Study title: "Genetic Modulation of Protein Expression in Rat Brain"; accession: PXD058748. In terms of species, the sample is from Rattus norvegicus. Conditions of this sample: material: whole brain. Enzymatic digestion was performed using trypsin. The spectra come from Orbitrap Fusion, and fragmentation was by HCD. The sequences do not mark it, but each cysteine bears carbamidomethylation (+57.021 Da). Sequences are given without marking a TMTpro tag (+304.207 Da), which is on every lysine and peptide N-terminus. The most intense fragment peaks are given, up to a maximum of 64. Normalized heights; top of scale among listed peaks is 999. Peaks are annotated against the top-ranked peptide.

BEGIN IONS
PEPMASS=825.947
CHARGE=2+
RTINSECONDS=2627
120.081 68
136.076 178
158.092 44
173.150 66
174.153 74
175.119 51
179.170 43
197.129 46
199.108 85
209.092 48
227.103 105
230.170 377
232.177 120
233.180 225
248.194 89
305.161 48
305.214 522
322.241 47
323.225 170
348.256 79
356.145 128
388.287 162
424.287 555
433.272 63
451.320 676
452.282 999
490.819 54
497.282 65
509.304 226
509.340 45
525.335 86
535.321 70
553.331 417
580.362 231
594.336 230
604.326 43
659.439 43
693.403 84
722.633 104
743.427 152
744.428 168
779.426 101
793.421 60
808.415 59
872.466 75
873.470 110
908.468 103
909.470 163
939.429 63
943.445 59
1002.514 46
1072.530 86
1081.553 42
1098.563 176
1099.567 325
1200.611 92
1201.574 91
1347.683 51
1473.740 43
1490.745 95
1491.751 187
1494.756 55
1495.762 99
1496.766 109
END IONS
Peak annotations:
451.32 y1
580.36 y2
743.43 y3
872.47 y4
1098.56 y6
452.28 b1
553.33 b2
779.43 b4
908.47 b5
535.32 b2-H2O
424.29 a1
525.34 a2
199.11 internal TP
209.09 internal PE-H2O
227.10 internal PE
356.15 internal PEE
120.08 imm(F)
136.08 imm(Y)
305.21 intact tag
Best match: FTPEEYEK [very strong]
PTMs: only the fixed ones
Formula: C64[13C]14H117N11[15N]4O23
Calculated monoisotopic mass: 1649.8798 Da
Cleavages seen: 6 of 7
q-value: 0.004
Measured neutral mass: 1649.879 Da